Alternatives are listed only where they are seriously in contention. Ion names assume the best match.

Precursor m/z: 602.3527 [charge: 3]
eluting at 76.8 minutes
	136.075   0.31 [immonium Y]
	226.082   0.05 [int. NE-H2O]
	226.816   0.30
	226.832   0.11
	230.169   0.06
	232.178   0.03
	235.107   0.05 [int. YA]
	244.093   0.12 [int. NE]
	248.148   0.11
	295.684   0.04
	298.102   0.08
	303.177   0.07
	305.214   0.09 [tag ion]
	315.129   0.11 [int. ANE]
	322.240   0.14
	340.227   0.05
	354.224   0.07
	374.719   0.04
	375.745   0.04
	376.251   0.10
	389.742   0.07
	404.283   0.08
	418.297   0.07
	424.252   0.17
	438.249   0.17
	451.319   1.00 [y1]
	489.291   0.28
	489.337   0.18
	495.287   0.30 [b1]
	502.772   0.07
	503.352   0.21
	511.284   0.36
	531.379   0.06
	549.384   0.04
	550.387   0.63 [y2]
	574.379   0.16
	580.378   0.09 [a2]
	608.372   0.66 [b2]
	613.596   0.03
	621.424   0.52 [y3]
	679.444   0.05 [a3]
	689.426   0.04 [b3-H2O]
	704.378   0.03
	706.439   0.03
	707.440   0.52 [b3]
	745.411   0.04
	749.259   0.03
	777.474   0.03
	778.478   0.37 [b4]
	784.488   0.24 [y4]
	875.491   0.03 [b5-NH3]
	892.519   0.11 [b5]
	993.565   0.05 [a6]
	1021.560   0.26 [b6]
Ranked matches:
  (tmtpro)-W(kyn)LVANEYAVK(tmtpro) 90%
Modified residues: a TMTpro tag on the N-terminus, oxidation to kynurenine on W1 and a TMTpro tag on K10 | Chemical formula: C72[13C]14H135N15[15N]4O22 | Mass error: -1.0 ppm | Protein's organism: Bdellovibrio bacteriovorus | Neutral mass: 1804.036 Da

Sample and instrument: The proteins underwent trypsin digestion. The instrument was Orbitrap Fusion Lumos.